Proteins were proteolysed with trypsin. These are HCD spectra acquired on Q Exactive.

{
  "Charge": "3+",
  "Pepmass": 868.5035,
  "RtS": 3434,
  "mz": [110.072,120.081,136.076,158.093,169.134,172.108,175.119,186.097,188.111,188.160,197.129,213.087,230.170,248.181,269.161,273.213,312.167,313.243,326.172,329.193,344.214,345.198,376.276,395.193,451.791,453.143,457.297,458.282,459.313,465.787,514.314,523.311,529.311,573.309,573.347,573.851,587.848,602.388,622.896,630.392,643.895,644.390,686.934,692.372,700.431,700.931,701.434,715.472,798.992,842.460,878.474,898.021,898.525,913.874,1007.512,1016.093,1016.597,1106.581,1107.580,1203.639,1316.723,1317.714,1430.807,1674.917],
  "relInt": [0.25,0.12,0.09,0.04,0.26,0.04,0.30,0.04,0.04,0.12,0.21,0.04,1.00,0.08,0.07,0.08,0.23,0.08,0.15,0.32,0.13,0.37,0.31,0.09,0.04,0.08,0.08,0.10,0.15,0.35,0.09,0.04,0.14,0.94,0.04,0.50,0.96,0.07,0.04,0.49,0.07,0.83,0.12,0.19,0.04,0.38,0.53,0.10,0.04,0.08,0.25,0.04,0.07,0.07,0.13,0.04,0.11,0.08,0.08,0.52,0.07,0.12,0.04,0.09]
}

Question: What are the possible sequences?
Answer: [+229.1629]-DLDK[+229.1629]PFLLPVESVYSIPGR
Certainty: near certain, 99%
Alternative assignments: none

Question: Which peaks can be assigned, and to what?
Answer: 175.119: y1, 329.193: y3, 529.311: y5, 692.372: y6, 878.474: y8, 1007.512: y9, 1106.581: y10, 1203.639: y11, 1316.723: y12, 1016.093: y16(2+), 345.198: b1, 458.282: b2, 573.309: b3, 465.787: b4(2+), 514.314: b5(2+), 587.848: b6(2+), 644.390: b7(2+), 700.931: b8(2+), 798.992: b10(2+), 158.093: y1-NH3, 312.167: y3-NH3, 898.021: b12-H2O(2+), 898.525: b12-NH3(2+), 169.134: internal PV-CO, 197.129: internal PV, 326.172: internal PVE, 602.388: internal K[+229.1629]PF, 715.472: internal K[+229.1629]PFL, 120.081: immonium F, 136.076: immonium Y, 230.170: whole tag, 701.434: b8(2+) iso1, 1107.580: y10 iso1

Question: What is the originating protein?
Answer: Elongation factor Tu, mitochondrial (Tufm, Q8BFR5), residues 253 to 271.